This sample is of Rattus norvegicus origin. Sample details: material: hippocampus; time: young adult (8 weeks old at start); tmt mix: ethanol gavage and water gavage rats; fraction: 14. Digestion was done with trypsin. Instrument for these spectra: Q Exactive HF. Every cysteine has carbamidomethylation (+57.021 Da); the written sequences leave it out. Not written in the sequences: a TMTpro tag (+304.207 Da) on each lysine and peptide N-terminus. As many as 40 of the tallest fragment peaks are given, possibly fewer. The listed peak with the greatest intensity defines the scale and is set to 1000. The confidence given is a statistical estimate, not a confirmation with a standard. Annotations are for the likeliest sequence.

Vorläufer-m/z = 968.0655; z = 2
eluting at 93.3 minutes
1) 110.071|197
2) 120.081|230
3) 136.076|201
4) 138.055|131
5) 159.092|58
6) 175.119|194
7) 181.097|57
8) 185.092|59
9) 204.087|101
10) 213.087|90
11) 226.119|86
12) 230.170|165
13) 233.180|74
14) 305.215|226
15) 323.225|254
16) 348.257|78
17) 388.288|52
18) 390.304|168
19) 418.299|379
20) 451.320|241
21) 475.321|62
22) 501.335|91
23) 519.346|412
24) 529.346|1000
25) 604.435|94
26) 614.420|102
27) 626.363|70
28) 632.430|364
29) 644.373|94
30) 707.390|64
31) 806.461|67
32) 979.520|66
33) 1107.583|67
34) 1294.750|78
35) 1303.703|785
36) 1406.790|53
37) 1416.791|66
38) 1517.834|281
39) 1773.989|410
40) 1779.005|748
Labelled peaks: {"120.081": "imm(F)", "175.119": "y1", "305.215": "cleaved tag", "390.304": "a1", "418.299": "b1", "501.335": "b2-H2O", "519.346": "b2", "529.346": "y4", "604.435": "a3", "614.420": "b3-H2O", "632.430": "b3", "644.373": "y5", "979.520": "y8", "1107.583": "y9", "1303.703": "y11", "1406.790": "b10", "1416.791": "y12", "1517.834": "y13"}
Candidates:
- ITIPVQTFSN[+0.9840]LQIR	99%
PTMs: deamidation on N10 | Explained intensity: 58% | Bond coverage: 8 of 13 | Observed mass: 1934.116 Da